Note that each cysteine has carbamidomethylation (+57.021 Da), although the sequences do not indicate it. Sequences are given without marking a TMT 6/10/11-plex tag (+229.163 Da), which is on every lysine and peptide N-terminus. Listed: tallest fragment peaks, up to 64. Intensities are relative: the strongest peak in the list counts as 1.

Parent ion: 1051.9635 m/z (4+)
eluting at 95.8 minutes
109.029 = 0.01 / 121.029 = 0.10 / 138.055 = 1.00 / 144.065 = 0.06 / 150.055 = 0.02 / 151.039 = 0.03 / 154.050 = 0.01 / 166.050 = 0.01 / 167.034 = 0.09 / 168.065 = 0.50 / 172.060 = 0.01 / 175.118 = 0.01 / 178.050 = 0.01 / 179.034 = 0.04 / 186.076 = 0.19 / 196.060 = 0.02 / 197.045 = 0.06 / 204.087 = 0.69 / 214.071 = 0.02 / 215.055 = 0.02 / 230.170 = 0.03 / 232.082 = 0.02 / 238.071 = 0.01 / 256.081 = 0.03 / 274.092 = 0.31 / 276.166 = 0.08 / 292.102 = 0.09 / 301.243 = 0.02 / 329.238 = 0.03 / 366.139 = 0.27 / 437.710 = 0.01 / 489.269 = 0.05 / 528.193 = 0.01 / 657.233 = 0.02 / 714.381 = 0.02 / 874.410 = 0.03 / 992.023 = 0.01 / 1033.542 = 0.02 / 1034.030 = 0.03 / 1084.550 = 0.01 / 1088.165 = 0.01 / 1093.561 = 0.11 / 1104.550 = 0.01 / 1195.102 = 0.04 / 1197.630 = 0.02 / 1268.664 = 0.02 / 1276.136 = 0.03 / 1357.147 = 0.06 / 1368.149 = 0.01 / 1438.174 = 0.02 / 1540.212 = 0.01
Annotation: ox HexNAc fragment 138.055, ox HexNAc 204.087, ox HexNAc-2H2O 168.065, ox NeuAc-H2O 274.092, ox HexHexNAc 366.139, ox HexNAc-H2O 186.076, Y1²⁺ 1093.561, ox NeuAc 292.102, y2 276.166, ox HexNAc fragment 144.065, Y4²⁺ 1357.147, b2 489.269, Y2²⁺ 1195.102, b1 329.238, Y3²⁺ 1276.136, cleaved tag 230.170, b5 874.410, Y5²⁺ 1438.174, b9 1268.664, b4 714.381, ox HexHexNAcNeuAc 657.233, a1 301.243, b8 1197.630, b7 1084.550, y1 175.118, ox Hex2HexNAc 528.193, Y0²⁺ 992.023
Interpretation: VCPQCPLLAPLNDTR with an N-glycan of about 2222 Da, composition not settled - 90%
Observed mass: 4203.825 Da

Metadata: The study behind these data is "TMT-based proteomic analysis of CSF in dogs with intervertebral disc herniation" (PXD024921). Organism: Canis lupus familiaris. Sample details: material: cerebrospinal fluid; multiplexed groups: intervertebral disc herniation and healthy control, with pooled internal standard. The proteins had been digested by trypsin. Instrument for these spectra: Q Exactive Plus.